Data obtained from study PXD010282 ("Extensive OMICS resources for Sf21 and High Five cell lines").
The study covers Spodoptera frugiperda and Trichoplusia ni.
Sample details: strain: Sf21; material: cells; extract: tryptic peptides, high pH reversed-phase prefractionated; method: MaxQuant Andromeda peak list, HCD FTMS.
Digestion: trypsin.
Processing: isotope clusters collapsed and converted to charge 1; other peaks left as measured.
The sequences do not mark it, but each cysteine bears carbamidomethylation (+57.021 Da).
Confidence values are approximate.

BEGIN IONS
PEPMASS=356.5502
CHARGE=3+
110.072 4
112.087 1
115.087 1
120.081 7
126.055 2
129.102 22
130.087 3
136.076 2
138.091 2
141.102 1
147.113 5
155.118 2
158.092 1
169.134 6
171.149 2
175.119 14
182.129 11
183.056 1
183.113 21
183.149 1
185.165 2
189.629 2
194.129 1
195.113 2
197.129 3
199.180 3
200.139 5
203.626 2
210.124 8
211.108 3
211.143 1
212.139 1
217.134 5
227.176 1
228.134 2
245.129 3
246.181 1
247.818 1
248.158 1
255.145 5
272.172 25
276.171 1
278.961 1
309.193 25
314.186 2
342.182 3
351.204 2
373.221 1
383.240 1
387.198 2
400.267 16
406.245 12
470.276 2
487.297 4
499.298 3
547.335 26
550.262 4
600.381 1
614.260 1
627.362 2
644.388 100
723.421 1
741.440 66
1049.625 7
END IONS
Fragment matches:
y1 175.119
y2 272.172
y3 400.267
y4 547.335
y5 644.388
y6 741.440
y6³⁺ 247.818
b2 228.134
y1-NH3 158.092
y2-NH3 255.145
y3-NH3 383.240
y5-NH3 627.362
y5-NH3²⁺ 314.186
b2-H2O 210.124
b2-NH3 211.108
b3-H2O 309.193
b4-H2O 406.245
a2 200.139
VP-CO internal 169.134
PP internal 195.113
VP internal 197.129
PF-CO internal 217.134
PF internal 245.129
FK internal 276.171
PPF internal 342.182
PFK internal 373.221
PPFK internal 470.276
imm R-NH3 112.087
imm F 120.081
Putative IDs:
* QVVPPFKPR [99%]
Chemical formula: C51H82N14O11
Precursor mass error: +0.0 ppm
Bond coverage: 7 of 8
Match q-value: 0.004
Neutral mass: 1066.629 Da
Order not fixed by the main ion series: Q1-V2